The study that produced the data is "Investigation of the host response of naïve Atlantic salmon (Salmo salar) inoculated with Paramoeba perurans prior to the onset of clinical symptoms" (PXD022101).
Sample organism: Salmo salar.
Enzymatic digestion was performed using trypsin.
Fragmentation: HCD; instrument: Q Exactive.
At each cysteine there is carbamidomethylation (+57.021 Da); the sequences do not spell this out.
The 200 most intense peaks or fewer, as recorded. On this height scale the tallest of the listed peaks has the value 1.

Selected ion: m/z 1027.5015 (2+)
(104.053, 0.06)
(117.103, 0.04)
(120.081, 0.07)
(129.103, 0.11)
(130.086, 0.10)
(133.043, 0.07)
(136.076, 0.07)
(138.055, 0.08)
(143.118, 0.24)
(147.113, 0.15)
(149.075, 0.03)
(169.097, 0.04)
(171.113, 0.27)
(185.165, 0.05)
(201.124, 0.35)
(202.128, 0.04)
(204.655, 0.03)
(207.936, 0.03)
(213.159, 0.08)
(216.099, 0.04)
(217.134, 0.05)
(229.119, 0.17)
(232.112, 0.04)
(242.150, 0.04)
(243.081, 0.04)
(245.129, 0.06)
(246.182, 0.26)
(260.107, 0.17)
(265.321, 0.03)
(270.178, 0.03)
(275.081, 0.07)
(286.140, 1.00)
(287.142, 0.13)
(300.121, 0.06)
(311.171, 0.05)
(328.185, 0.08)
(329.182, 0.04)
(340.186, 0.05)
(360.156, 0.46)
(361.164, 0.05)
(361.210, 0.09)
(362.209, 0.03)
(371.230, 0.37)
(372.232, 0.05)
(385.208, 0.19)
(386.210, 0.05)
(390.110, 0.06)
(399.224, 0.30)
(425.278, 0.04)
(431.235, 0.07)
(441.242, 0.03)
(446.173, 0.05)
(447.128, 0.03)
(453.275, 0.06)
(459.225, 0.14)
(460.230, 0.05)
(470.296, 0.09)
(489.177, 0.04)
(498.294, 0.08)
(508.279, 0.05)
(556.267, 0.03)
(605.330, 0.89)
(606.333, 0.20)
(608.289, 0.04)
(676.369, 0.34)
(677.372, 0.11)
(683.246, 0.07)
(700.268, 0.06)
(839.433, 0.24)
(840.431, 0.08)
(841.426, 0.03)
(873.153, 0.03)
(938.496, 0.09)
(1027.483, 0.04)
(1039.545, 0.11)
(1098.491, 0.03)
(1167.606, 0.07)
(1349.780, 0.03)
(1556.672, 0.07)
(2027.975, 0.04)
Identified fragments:
147.113 y1+ +K
246.182 y2+ +V
361.210 y3+ +D
508.279 y4+ +F
605.330 y5+ +P
676.369 y6+ +A
839.433 y7+ +Y
938.496 y8+ +V
1039.545 y9+ +T
1167.606 y11+ +GA
171.113 b2+ +GI
286.140 b3+ +D
399.224 b4+ +I
498.294 b5+ +V
129.103 y1-H2O+
130.086 y1-NH3+
1098.491 b11-H2O+
143.118 a2+
371.230 a4+
470.296 a5+
169.097 int(AP)
185.165 int(IV-CO)
201.124 int(TV)
213.159 int(IV)
217.134 int(PF-CO)
229.119 int(ID)
232.112 int(VC-CO)
245.129 int(PF)
260.107 int(VC)
275.081 int(CN)
328.185 int(DIV)
329.182 int(GATV)
360.156 int(PFD)
390.110 int(CND)
447.128 int(CNDG)
459.225 int(PFDV)
489.177 int(VCND)
120.081 imm. F
133.043 imm. C(cam)
136.076 imm. Y
202.128 int(TV) M+1
287.142 b3+ M+1
362.209 y3+ M+1
372.232 a4+ M+1
460.230 int(PFDV) M+1
606.333 y5+ M+1
677.372 y6+ M+1
840.431 y7+ M+1
Possible identities:
#1 GIDIVCNDGATVYAPFDVK - 0.80
#2 GLDIVCNDGATVYAPFDVK - 0.20
These differ only by I and L, which have the same mass.
Neutral mass: 2052.988 Da